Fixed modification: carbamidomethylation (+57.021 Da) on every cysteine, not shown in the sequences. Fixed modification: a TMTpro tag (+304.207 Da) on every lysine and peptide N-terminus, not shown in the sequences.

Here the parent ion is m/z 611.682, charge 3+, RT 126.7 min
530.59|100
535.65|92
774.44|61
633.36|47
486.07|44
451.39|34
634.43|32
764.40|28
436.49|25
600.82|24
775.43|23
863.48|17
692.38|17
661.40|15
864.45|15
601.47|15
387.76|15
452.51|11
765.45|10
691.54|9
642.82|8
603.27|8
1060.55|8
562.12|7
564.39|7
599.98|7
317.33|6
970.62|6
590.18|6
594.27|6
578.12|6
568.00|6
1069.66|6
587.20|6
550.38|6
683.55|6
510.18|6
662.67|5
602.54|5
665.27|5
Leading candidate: QLDLPVVMPVFDR
Confidence in the match: high, 90%
Modified residues: only the fixed ones
Chemical formula: C78[13C]7H138N18[15N]2O22S
Calculated mass: 1832.0191 Da
Intensity explained: 71%
Bond coverage: 6 of 12
From protein: High affinity cAMP-specific and IBMX-insensitive 3',5'-cyclic phosphodiesterase 8A (Pde8a, O88502)
Taxon: Mus musculus
Measured neutral mass: 1832.024 Da
Peaks accounted for:
317.33  y5++
387.76  b4++
436.49  b5++
486.07  b6++
530.59  y9++
535.65  b7++
600.82  b8++
633.36  y5
661.40  b3
692.38  y12-NH3++ or y12-H2O++
764.40  y6
765.45  y6 iso1
774.44  b4
775.43  b4 iso1
863.48  y7
970.62  b6
1069.66  b7

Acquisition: The biological material was derived from Mus musculus. Experimental condition: material: retina; mixed conditions: nine mouse strains at 4, 12 and 18 months, both sexes, plus pooled carrier channel. Proteolytic enzyme: trypsin. The spectra come from Orbitrap Eclipse, and fragmentation was by CID. Fragment m/z values are accurate only to about 0.5.